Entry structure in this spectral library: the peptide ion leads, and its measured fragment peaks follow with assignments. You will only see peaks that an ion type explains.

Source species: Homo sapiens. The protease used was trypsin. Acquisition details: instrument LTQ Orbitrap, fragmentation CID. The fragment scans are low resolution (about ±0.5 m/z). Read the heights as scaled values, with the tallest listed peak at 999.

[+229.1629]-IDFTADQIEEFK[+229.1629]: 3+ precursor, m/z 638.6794
376.26	572 (y1)
377.25	118 (y1 isotope)
391.39	58 (y4++)
446.96	61 (b6++)
511.17	210 (b7++)
523.27	482 (y2)
524.33	161 (y2 isotope)
558.34	36 (b8-H2O++)
567.60	999 (b8++)
631.77	41 (b9++)
652.33	294 (y3)
653.44	91 (y3 isotope)
687.51	57 (b10-H2O++)
696.67	960 (b10++)
706.44	47 (b4)
763.40	52 (y4-H2O)
770.32	675 (b11++)
777.43	103 (b5)
778.59	60 (b5 isotope)
781.40	334 (y4)
892.34	41 (b6)
894.42	40 (y5)
1020.52	207 (b7)
1021.45	134 (b7 isotope)
1133.53	147 (b8)
1134.55	114 (b8 isotope)
Confidence: very high, 99%

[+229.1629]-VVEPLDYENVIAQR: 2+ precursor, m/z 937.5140
301.06	188 (a1)
329.21	463 (b1)
428.10	342 (b2)
487.06	126 (y4)
529.10	229 (a3)
557.23	938 (b3)
558.27	328 (b3 isotope)
700.40	217 (y6)
882.32	934 (b6)
992.41	902 (y8)
1107.45	118 (y9)
1317.67	999 (y11)
1429.66	159 (y12-NH3)
1446.65	165 (y12)
1545.69	279 (y13)
Confidence: very high, 99%

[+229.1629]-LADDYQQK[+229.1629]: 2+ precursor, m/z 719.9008
315.22	75 (a1)
343.27	168 (b1)
376.26	134 (y1)
414.23	99 (b2)
504.29	144 (y2)
529.29	820 (b3)
615.32	46 (y3-NH3)
644.33	932 (b4)
645.50	96 (b4 isotope)
711.14	348 (parent-H2O++)
795.51	999 (y4)
807.26	63 (b5)
892.31	43 (y5-H2O)
910.49	856 (y5)
935.44	143 (b6)
1025.51	225 (y6)
1026.54	41 (y6 isotope)
1063.56	165 (b7)
1096.49	363 (y7)
1097.43	58 (y7 isotope)
Confidence: very high, 99%

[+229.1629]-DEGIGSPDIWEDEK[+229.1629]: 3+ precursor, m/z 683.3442
376.21	519 (y1)
377.19	109 (y1 isotope)
468.30	561 (y5++)
505.26	252 (y2)
548.36	79 (b9-H2O++)
557.37	398 (b9++)
602.34	110 (y3-H2O)
620.26	783 (y3)
631.09	415 (y8++)
644.31	334 (b4)
650.54	999 (b10++)
674.26	96 (y9++)
702.91	176 (y10++)
705.77	83 (b11-H2O++)
715.01	589 (b11++)
731.29	119 (y4-H2O)
749.36	574 (y4)
763.54	111 (b12-H2O++)
772.49	114 (b12++)
788.35	533 (b6)
789.44	191 (b6 isotope)
828.05	123 (b13-H2O++)
837.11	340 (b13++)
917.41	81 (y5-H2O)
935.48	398 (y5)
936.43	137 (y5 isotope)
1000.48	217 (b8)
1113.49	725 (b9)
1114.50	340 (b9 isotope)
Confidence: very high, 99%

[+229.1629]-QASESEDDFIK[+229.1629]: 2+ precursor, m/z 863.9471
358.13	128 (b1)
376.20	231 (y1)
429.21	160 (b2)
489.31	84 (y2)
516.15	90 (b3)
617.23	46 (a4)
627.32	75 (b4-H2O)
636.41	999 (y3)
645.14	212 (b4)
732.39	59 (b5)
751.32	480 (y4)
752.28	59 (y4 isotope)
855.19	260 (parent-H2O++)
976.58	461 (b7)
1082.64	297 (y7)
1091.49	909 (b8)
1092.46	129 (b8 isotope)
1211.58	81 (y8)
1238.50	197 (b9)
1298.63	138 (y9)
1299.52	64 (y9 isotope)
1334.60	61 (b10-NH3)
1351.55	281 (b10)
1352.47	56 (b10 isotope)
1369.61	195 (y10)
1370.64	54 (y10 isotope)
Confidence: very high, 99%